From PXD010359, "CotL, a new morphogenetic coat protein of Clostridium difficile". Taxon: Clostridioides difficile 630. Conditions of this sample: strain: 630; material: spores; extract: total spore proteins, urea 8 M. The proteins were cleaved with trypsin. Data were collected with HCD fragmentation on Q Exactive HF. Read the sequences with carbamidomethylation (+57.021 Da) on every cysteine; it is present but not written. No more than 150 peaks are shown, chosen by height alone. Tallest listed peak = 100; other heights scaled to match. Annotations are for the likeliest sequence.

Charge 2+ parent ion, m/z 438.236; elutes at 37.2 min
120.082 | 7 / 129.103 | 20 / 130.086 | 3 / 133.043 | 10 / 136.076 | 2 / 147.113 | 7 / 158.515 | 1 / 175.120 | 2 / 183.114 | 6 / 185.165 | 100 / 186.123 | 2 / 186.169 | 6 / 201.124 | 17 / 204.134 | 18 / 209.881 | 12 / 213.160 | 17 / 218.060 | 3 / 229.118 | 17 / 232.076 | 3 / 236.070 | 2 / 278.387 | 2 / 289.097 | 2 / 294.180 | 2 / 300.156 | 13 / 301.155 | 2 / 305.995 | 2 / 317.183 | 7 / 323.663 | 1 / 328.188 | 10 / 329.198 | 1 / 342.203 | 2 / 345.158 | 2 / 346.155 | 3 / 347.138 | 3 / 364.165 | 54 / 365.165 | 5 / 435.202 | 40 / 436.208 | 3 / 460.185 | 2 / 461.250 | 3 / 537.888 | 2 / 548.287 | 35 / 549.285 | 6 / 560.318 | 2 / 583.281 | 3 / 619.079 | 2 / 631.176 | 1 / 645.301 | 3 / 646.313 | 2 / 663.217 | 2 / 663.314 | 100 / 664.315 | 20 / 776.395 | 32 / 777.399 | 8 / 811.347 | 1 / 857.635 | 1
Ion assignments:
| m/z | ion |
|---|---|
| 147.11 | y1 |
| 204.13 | y2 |
| 364.17 | y3 |
| 435.20 | y4 |
| 548.29 | y5 |
| 663.31 | y6 |
| 776.40 | y7 |
| 213.16 | b2 |
| 328.19 | b3 |
| 129.10 | y1-H2O |
| 130.09 | y1-NH3 |
| 186.12 | y2-H2O |
| 346.16 | y3-H2O |
| 347.14 | y3-NH3 |
| 645.30 | y6-H2O |
| 185.17 | a2 |
| 201.12 | internal LD-CO |
| 218.06 | internal CG |
| 229.12 | internal LD |
| 232.08 | internal AC |
| 289.10 | internal ACG |
| 300.16 | internal DLA |
| 342.20 | internal LDL |
| 345.16 | internal LAC |
| 460.19 | internal DLAC |
| 133.04 | imm C(cam) |
| 186.17 | a2 M+1 |
| 365.17 | y3 M+1 |
| 436.21 | y4 M+1 |
| 549.29 | y5 M+1 |
| 664.32 | y6 M+1 |
| 777.40 | y7 M+1 |
Rank 1: VLDLACGK 99%
Modified residues: only the fixed ones; Formula: C37H66N10O12S; Protein match: Methyltransferase domain-containing protein (CD630_32120, Q17ZV4); Protein's organism: Clostridioides difficile; Precursor neutral mass: 874.457 Da